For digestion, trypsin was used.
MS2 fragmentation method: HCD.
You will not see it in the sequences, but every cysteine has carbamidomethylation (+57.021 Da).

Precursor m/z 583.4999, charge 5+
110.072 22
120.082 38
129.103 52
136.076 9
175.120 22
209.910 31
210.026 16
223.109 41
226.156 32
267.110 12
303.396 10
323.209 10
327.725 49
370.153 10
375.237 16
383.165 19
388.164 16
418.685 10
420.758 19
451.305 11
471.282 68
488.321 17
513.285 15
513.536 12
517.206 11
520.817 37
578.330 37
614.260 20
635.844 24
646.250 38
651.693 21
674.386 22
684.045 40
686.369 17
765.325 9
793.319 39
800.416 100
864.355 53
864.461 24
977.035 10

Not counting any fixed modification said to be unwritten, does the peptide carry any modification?
No reportable modification.

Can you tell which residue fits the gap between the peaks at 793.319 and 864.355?
Here the gap is 71.036, a match for alanine (A) with its residue mass of 71.037.

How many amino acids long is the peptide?
Residue count: 25.

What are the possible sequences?
SYHEEFAPPKKPMTDDVTGEPLIRR (0.99)

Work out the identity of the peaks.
[(110.072, "immonium H"), (120.082, "immonium F"), (136.076, "immonium Y"), (175.120, "y(1)"), (223.109, "a(2)"), (226.156, "internal PK"), (267.110, "internal HE"), (323.209, "internal PPK"), (327.725, "y(5)++"), (370.153, "b(3)-H2O"), (388.164, "b(3)"), (420.758, "y(7)++"), (451.305, "internal PPKK"), (471.282, "y(8)++"), (517.206, "b(4)"), (520.817, "y(9)++"), (578.330, "y(10)++"), (635.844, "y(11)++"), (646.250, "b(5)"), (651.693, "y(17)+++"), (684.045, "y(18)+++"), (686.369, "y(12)++"), (765.325, "a(6)"), (793.319, "b(6)"), (800.416, "y(14)++"), (864.355, "b(7)"), (864.461, "y(15)++"), (977.035, "y(17)++")]

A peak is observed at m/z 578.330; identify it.
The peak at m/z 578.330 comes from y(10)++, that is, the last 10 residues (DVTGEPLIRR), charge 2+.